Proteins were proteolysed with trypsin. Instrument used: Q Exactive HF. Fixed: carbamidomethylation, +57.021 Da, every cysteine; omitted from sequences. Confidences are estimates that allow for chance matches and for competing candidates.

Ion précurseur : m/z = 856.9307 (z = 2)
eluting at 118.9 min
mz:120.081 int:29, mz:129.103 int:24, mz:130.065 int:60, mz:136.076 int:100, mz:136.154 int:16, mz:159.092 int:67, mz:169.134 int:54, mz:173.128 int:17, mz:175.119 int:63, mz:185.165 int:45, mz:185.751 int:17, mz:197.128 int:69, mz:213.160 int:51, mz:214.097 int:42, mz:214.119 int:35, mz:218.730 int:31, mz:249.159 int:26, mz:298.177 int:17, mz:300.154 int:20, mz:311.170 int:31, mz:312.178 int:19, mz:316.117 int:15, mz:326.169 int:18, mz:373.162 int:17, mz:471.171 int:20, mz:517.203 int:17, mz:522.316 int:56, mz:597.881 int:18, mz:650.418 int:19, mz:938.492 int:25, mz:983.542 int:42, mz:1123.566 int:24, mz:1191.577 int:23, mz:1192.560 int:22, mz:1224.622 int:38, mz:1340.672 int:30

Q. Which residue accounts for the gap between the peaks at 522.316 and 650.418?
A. The interval measures 128.102 and matches lysine (K), residue mass 128.095.

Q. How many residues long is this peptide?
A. Length: 13 residues.

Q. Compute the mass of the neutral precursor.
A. 1711.847 Da, where the mass equals 2 times (m/z − 1.00728).

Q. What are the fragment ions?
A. [(159.092, "Imm-W"), (175.119, "y1"), (522.316, "y4"), (983.542, "y8"), (120.081, "Imm-F"), (300.154, "internal-LEG"), (650.418, "y5"), (312.178, "y2"), (373.162, "b2")]

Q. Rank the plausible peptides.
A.
* WWDLEGEFKPLHR 99%

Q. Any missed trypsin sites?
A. Count: 0.